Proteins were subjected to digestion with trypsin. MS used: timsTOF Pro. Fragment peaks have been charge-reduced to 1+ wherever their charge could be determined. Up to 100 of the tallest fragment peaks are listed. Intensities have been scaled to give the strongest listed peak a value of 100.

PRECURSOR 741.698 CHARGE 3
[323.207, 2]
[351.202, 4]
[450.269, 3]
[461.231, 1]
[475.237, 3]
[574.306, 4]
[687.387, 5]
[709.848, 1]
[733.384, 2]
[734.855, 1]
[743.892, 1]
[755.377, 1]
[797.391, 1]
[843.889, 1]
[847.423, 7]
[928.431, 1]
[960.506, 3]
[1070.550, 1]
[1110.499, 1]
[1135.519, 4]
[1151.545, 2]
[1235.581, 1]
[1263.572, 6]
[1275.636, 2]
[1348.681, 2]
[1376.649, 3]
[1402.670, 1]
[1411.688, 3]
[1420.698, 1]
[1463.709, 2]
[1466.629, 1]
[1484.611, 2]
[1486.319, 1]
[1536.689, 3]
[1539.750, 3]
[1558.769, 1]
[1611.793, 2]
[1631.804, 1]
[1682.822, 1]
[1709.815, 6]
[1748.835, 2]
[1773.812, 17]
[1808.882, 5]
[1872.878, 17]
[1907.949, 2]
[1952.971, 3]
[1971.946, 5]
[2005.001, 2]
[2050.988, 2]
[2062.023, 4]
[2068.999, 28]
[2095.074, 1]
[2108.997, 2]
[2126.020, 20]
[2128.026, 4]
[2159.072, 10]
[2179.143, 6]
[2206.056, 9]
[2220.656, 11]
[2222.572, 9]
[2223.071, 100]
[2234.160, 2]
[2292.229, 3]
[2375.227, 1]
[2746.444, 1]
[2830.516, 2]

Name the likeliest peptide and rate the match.
PGPVVSM(ox)AGHGEQLC(cam)IVYHR
How sure: firm, 99%
Next best: none close

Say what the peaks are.
2223.071 is p; 2068.999 is y18; 2126.020 is y19; 1773.812 is y15; 1872.878 is y16; 847.423 is y6; 1263.572 is b13; 1709.815 is y15-64; 1808.882 is y16-64; 687.387 is y5; 1971.946 is y17; 351.202 is b4; 1135.519 is b12; 2062.023 is y19-64; 574.306 is y4; 960.506 is y7; 1539.750 is y13; 1411.688 is y11; 475.237 is y3; 450.269 is b5; 1376.649 is b14; 1536.689 is b15; 323.207 is a4; 1907.949 is y17-64; 2005.001 is y18-64; 1748.835 is b17; 2050.988 is y18-18; 2108.997 is y19-17; 1235.581 is a13; 734.855 is y12^2; 843.889 is y14^2; 928.431 is y16-17^2; 755.377 is b8